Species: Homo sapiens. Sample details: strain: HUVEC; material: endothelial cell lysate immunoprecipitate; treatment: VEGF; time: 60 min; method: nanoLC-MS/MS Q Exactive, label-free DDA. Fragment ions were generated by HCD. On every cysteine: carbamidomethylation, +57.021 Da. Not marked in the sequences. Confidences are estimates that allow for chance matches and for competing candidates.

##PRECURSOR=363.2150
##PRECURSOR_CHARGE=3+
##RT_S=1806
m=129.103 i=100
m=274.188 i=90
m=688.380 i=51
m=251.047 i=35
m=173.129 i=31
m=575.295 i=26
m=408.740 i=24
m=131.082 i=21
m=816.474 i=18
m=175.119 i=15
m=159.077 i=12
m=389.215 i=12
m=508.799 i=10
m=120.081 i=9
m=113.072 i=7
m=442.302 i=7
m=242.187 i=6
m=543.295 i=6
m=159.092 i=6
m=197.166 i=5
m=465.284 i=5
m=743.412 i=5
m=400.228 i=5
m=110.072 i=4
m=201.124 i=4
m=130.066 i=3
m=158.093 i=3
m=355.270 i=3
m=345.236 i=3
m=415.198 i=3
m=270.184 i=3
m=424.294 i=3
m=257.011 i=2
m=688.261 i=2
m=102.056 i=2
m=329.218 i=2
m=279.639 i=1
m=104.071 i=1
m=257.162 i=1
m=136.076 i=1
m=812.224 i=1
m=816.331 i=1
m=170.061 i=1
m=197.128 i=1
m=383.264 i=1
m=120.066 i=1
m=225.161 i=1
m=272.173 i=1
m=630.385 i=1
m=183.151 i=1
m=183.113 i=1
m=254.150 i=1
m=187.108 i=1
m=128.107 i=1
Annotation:
y2: 274.188
y5: 688.380
int SI-CO: 173.129
y4: 575.295
y6^2: 408.740
a2: 131.082
y6: 816.474
y1: 175.119
b2: 159.077
y3: 389.215
y8^2: 508.799
int SIKL: 442.302
int IK: 242.187
int KLWD: 543.295
Imm-W: 159.092
y7^2: 465.284
y6-NH3^2: 400.228
int SI: 201.124
y1-NH3: 158.093
int IKL: 355.270
int LWD: 415.198
int SIK: 329.218
y4-NH3^2: 279.639
y2-NH3: 257.162
int SI-H2O: 183.113
b3-H2O: 254.150
Proposed sequence: ASIKLWDVR [99%]
Modified residues: none
Formula: C50H82N14O13
Monoisotopic mass: 1086.6186 Da
Precursor error: +4.2 ppm
Explained intensity: 65%
Cleavages seen: 8 of 8
Source protein: Guanine nucleotide-binding protein G(I)/G(S)/G(T) subunit beta-2 (GNB2, P62879)
Residues: 206-214